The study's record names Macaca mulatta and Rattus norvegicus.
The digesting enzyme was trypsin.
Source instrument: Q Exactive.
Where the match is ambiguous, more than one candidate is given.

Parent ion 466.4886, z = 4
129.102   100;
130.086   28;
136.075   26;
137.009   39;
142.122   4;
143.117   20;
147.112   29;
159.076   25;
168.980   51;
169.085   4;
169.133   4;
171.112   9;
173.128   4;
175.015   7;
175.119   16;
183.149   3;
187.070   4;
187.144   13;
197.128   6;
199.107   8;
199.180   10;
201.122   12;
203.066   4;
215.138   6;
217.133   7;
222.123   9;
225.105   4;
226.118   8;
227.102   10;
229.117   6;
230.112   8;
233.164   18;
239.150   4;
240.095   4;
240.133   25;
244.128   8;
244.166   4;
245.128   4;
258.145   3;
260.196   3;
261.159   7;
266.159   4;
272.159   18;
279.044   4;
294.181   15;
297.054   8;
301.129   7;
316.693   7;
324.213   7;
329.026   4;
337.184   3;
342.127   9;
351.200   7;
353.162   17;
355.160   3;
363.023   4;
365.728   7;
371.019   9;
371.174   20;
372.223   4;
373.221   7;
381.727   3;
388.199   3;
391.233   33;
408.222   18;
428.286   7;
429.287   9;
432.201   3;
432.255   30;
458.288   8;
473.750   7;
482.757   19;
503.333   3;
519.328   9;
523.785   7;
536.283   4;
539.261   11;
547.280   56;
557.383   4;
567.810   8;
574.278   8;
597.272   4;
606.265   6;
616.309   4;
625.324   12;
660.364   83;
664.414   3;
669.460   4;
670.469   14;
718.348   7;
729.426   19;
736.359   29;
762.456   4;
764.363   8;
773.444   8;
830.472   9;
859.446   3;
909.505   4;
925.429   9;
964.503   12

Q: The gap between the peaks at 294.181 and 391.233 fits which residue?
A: The spacing comes out at 97.052. That corresponds to proline (P), residue mass 97.053.

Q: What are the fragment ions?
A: {"147.112": "y_1 +K", "294.181": "y_2 +F", "391.233": "y_3 +P", "519.328": "y_4 +K", "324.213": "y_5^2 +K", "762.456": "y_6 +D", "381.727": "y_6^2", "964.503": "y_8 +SD", "482.757": "y_8^2", "567.810": "y_10^2 +GL", "625.324": "y_11^2 +D", "388.199": "b_3 +QKM", "129.102": "y_1-H2O", "130.086": "y_1-NH3", "373.221": "y_3-H2O", "473.750": "y_8-H2O^2", "239.150": "b_2-H2O", "240.133": "b_2-NH3", "371.174": "b_3-NH3", "597.272": "b_5-NH3", "258.145": "internal GLS", "342.127": "internal PED", "372.223": "internal DKK"}

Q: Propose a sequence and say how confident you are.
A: QKMPEDGLSDDKKPFK, 0.99

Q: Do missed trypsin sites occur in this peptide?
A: 2, after K2 and K12.